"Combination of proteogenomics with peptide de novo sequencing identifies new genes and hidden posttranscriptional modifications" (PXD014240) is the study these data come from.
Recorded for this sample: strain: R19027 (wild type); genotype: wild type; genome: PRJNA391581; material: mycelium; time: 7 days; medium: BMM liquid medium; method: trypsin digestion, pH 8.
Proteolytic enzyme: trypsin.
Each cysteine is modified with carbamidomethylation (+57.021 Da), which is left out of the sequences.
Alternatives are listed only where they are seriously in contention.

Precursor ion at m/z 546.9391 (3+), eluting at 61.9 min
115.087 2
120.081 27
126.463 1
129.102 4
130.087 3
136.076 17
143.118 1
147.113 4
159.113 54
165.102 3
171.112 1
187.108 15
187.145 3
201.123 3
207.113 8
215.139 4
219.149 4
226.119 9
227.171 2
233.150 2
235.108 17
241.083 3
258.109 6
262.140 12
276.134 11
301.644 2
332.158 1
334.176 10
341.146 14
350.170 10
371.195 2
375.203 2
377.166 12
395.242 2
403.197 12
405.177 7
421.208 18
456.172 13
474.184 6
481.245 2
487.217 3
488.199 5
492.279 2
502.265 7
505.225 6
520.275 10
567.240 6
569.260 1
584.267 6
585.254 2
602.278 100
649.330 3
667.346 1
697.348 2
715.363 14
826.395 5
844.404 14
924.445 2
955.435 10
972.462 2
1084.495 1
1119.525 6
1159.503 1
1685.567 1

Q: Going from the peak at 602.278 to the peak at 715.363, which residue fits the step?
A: The spacing comes out at 113.085. That corresponds to leucine or isoleucine (L/I), residue mass 113.084.

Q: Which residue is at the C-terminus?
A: It is lysine (K).

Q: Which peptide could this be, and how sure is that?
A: SVYAVFQELPQDDK
Match confidence: 99%

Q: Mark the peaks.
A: 120.08 [Imm-F] | 129.10 [y1-H2O] | 130.09 [y1-NH3] | 136.08 [Imm-Y] | 143.12 [internal-AV-CO] | 147.11 [y1] | 159.11 [a2] | 171.11 [internal-AV] | 187.11 [b2] | 207.11 [internal-YA-CO] | 226.12 [internal-PQ] | 235.11 [internal-YA] | 258.11 [internal-QE] | 262.14 [y2] | 276.13 [internal-FQ] | 301.64 [y5²⁺] | 332.16 [b3-H2O] | 334.18 [internal-VYA] | 341.15 [internal-PQD] | 350.17 [b3] | 371.20 [internal-QEL] | 375.20 [internal-VFQ] | 377.17 [y3] | 403.20 [b4-H2O] | 405.18 [internal-FQE] | 421.21 [b4] | 456.17 [internal-PQDD] | 481.25 [internal-YAVF] | 487.22 [y4-H2O] | 488.20 [y4-NH3] | 492.28 [a5] | 502.27 [b5-H2O] | 505.23 [y4] | 520.28 [b5] | 584.27 [y5-H2O] | 585.25 [y5-NH3] | 602.28 [y5] | 649.33 [b6-H2O] | 667.35 [b6] | 697.35 [y6-H2O] | 715.36 [y6] | 826.40 [y7-H2O] | 844.40 [y7] | 924.45 [b8] | 955.44 [y8-NH3] | 972.46 [y8] | 1119.53 [y9]

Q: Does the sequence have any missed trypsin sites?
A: None present.